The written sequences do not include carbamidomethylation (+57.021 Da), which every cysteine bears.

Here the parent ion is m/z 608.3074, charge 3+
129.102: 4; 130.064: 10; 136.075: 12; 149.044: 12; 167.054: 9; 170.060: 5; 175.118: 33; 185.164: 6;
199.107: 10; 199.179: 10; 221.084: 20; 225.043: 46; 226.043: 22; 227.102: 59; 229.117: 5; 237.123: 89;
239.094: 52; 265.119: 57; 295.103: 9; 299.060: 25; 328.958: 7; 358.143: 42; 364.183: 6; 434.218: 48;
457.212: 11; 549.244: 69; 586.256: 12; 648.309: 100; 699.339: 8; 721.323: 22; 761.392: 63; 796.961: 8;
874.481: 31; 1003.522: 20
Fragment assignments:
y1 +R	175.118
y3 +CV	434.218
y4 +D	549.244
y5 +V	648.309
y6 +L	761.392
y7 +L	874.481
y8 +E	1003.522
b2 +TY	265.119
b3 +V	364.183
b6 +PEM	721.323
a2	237.123
PE-CO internal	199.107
PE internal	227.102
VE internal	229.117
PEM internal	358.143
VPEM internal	457.212
PEMVE internal	586.256
PEMVEL internal	699.339
Y immonium	136.075
Match: TYVPEMVELLVDCVR [0.99]
Modifications: only the fixed ones
Precursor mass error: -0.1 ppm
Intensity explained: 74%
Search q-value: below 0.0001
Observed mass: 1821.900 Da

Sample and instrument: Sample origin: Glycine max. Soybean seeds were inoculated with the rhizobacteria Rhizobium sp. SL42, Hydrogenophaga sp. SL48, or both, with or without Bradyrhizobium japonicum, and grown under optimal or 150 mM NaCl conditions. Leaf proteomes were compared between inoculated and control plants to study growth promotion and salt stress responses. Leaf protein extracted with a plant total protein kit after methanol/acetone washes, tryptic digestion, shotgun LC-MS/MS on Orbitrap, Mascot search against soybean RefSeq. Sample conditions: material: leaf; setting: growth chamber, vermiculite; time: 28 days after planting. The peptides result from digestion with trypsin. The instrument in this experiment was Q Exactive HF.